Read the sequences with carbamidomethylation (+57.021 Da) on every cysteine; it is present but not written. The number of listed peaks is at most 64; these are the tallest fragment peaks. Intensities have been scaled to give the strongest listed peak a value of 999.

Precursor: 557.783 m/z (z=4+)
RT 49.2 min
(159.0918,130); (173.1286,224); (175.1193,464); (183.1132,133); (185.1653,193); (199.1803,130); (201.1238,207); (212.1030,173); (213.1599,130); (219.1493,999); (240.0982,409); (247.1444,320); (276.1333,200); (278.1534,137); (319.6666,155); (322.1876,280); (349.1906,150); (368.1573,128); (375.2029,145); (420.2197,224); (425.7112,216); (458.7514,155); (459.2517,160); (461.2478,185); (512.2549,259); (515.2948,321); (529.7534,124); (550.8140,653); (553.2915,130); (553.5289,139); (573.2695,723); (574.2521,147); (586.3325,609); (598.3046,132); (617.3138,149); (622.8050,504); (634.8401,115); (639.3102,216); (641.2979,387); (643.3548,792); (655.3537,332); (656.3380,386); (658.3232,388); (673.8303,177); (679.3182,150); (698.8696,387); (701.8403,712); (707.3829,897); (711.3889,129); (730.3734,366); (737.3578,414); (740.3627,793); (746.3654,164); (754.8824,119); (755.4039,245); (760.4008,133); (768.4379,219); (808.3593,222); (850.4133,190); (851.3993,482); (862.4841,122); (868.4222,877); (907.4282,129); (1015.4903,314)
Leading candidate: QIREEVASAVSSSYRNEFR, probability 99%
Mods: none | From protein: Microtubule-associated protein 6 (MAP6, Q96JE9) | Residues: 288-306 | Species: Homo sapiens | Residues the ladder does not order: Q1-E5, S12-E17
Matched peaks:
175.1193,y1
322.1876,y2
529.7534,y8^2
573.2695,y9^2
622.8050,y10^2
658.3232,y11^2
701.8403,y12^2
737.3578,y13^2
656.3380,b5
755.4039,b6
907.4282,y16-17^2
639.3102,b5-17
319.6666,b5-18^2
553.5289,p-17^4

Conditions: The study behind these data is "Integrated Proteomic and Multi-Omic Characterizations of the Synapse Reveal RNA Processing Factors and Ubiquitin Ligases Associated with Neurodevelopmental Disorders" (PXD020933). Species listed for the study: Homo sapiens and Mus musculus. The sample: strain: hiPSC-derived induced neurons; material: induced neurons; time: 3 weeks; extract: postsynaptic density fraction. Peptides were generated by digestion with trypsin. Fragmentation: HCD; instrument: Q Exactive.